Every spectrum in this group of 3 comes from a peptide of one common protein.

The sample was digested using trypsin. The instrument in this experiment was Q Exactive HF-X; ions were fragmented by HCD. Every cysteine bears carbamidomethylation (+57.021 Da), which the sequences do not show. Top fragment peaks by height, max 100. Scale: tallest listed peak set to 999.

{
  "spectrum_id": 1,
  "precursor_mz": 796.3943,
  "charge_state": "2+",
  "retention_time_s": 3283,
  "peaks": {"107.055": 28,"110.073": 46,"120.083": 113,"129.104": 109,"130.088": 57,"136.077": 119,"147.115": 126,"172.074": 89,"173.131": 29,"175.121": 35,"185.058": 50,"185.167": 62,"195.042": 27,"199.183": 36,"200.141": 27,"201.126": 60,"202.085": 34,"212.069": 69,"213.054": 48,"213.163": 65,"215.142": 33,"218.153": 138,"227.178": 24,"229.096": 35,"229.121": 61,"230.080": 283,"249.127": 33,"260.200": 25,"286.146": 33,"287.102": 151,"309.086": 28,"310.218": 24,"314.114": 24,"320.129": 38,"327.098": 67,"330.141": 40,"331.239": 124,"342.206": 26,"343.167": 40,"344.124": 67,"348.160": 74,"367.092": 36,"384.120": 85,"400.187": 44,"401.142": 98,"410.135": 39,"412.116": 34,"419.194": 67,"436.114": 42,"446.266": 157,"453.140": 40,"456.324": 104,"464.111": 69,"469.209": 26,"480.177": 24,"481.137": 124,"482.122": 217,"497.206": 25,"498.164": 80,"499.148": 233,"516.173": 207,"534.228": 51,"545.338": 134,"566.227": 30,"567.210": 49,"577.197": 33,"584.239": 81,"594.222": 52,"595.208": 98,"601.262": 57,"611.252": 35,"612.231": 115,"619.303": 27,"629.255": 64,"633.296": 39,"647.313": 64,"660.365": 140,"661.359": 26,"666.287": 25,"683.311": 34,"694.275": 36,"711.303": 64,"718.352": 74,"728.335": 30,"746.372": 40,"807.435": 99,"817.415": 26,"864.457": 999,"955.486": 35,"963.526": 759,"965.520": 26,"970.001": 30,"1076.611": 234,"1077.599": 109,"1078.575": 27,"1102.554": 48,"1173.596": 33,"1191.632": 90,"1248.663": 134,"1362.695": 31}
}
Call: DNNGDIVGFDVDLAK
Probability: 99%
Fragment matches:
* 147.115 = y1
* 218.153 = y2
* 331.239 = y3
* 446.266 = y4
* 545.338 = y5
* 660.365 = y6
* 807.435 = y7
* 864.457 = y8
* 963.526 = y9
* 1076.611 = y10
* 1191.632 = y11
* 1248.663 = y12
* 1362.695 = y13
* 230.080 = b2
* 344.124 = b3
* 401.142 = b4
* 516.173 = b5
* 629.255 = b6
* 728.335 = b7
* 129.104 = y1-18
* 130.088 = y1-17
* 200.141 = y2-18
* 201.126 = y2-17
* 212.069 = b2-18
* 213.054 = b2-17
* 327.098 = b3-17
* 384.120 = b4-17
* 498.164 = b5-18
* 499.148 = b5-17
* 611.252 = b6-18
* 612.231 = b6-17
* 711.303 = b7-17
* 202.085 = a2
* 601.262 = a6
* 172.074 = int NG
* 185.167 = int IV-28
* 213.163 = int IV
* 229.096 = int NN
* 229.121 = int DI
* 286.146 = int GDI
* 287.102 = int NGD
* 320.129 = int GFD
* 400.187 = int NGDI
* 419.194 = int VGFD
* 120.083 = F immonium

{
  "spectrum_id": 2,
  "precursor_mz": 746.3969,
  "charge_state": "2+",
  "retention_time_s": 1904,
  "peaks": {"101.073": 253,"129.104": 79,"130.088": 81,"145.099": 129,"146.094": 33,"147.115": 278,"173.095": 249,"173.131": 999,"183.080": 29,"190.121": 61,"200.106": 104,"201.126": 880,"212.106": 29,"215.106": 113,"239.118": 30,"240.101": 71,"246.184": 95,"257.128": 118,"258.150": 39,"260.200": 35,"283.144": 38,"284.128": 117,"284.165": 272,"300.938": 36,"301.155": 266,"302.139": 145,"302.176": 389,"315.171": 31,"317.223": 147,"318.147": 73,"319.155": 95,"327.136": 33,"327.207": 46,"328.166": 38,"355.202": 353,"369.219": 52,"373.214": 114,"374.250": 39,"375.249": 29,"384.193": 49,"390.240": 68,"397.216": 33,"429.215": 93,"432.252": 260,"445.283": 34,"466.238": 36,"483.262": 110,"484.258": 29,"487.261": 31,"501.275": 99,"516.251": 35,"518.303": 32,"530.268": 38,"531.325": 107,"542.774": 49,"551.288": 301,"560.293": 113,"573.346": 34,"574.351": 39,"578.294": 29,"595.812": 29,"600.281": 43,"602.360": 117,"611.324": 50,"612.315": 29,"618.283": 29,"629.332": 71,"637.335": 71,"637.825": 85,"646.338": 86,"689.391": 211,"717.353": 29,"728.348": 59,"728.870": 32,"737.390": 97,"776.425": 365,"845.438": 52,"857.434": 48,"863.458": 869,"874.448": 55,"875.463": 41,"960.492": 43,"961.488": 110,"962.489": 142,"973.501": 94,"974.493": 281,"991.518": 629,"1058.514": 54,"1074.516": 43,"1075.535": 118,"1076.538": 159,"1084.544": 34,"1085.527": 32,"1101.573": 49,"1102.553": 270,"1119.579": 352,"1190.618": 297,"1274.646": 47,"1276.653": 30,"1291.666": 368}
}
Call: TVTAQQSSSAVDAVK
Probability: 99%
Fragment matches:
* 147.115 = y1
* 246.184 = y2
* 317.223 = y3
* 432.252 = y4
* 531.325 = y5
* 602.360 = y6
* 689.391 = y7
* 776.425 = y8
* 863.458 = y9
* 991.518 = y10
* 1119.579 = y11
* 560.293 = y11(2+)
* 1190.618 = y12
* 595.812 = y12(2+)
* 1291.666 = y13
* 646.338 = y13(2+)
* 201.126 = b2
* 302.176 = b3
* 373.214 = b4
* 501.275 = b5
* 629.332 = b6
* 129.104 = y1-18
* 130.088 = y1-17
* 973.501 = y10-18
* 974.493 = y10-17
* 487.261 = y10-18(2+)
* 1101.573 = y11-18
* 1102.553 = y11-17
* 551.288 = y11-18(2+)
* 1274.646 = y13-17
* 637.335 = y13-18(2+)
* 637.825 = y13-17(2+)
* 284.165 = b3-18
* 355.202 = b4-18
* 483.262 = b5-18
* 611.324 = b6-18
* 173.131 = a2
* 737.390 = parent-18(2+)
* 145.099 = int TA-28
* 173.095 = int TA
* 200.106 = int AQ
* 257.128 = int QQ
* 258.150 = int SAV
* 283.144 = int TAQ-18
* 301.155 = int TAQ
* 328.166 = int AQQ
* 429.215 = int TAQQ
* 101.073 = Q immonium
Apparently also in the isolation window: VDSLNSQGDQANLK, 2+, precursor 744.88. Ions: b2 215.106, y2 260.200, b3 302.139, y4 445.283, y5 573.346, y9 960.492

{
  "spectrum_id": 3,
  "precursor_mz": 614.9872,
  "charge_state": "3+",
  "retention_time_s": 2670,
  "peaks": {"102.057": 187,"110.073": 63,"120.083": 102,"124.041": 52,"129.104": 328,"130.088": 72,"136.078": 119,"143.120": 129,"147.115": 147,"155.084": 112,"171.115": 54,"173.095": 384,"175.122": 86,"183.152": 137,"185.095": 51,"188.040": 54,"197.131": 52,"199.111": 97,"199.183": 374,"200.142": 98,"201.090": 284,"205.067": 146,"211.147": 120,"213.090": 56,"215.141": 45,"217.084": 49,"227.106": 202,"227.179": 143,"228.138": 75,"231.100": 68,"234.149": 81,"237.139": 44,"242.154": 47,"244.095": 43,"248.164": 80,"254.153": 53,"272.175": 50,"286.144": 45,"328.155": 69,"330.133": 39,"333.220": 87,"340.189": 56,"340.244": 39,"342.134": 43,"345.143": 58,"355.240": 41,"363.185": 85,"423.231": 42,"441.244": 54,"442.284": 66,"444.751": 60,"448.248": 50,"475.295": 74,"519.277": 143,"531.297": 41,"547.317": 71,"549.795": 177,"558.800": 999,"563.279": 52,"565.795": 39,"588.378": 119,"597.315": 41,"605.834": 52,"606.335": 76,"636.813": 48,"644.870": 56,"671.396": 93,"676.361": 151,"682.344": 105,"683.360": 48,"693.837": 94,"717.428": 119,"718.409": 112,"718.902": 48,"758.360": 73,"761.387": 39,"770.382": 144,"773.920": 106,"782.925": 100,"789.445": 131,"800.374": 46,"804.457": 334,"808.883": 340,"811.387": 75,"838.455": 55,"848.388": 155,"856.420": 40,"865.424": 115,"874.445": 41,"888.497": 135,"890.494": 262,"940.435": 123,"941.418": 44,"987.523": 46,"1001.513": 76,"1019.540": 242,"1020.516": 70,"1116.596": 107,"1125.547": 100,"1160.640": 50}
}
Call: ILTENFGKEEYGVGMR
Probability: 90%
Fragment matches:
* 175.122 = y1
* 363.185 = y3
* 519.277 = y5
* 682.344 = y6
* 811.387 = y7
* 940.435 = y8
* 1125.547 = y10
* 563.279 = y10(2+)
* 636.813 = y11(2+)
* 693.837 = y12(2+)
* 758.360 = y13(2+)
* 808.883 = y14(2+)
* 865.424 = y15(2+)
* 227.179 = b2
* 800.374 = y14-17(2+)
* 856.420 = y15-18(2+)
* 199.183 = a2
* 345.143 = int TEN
* 102.057 = E immonium
* 120.083 = F immonium
* 136.078 = Y immonium
Apparently also in the isolation window: LPETIEVDVSK, 2+, precursor 615.34. Ions: y1 147.115, b2 211.147, y2 234.149, y3 333.220, b3 340.189, y4 448.248, y5 547.317, y6 676.361, y7 789.445, y8 890.494, y9 1019.540, y10 1116.596

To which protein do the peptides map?
Amino acid ABC transporter substrate-binding protein (RAK27_16340, A0AAW9JXA4, Carnobacterium maltaromaticum).

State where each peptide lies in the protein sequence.
DNNGDIVGFDVDLAK (61-75), TVTAQQSSSAVDAVK (152-166), ILTENFGKEEYGVGMR (223-238).

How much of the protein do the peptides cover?
46 of 273 residues; coverage 17%.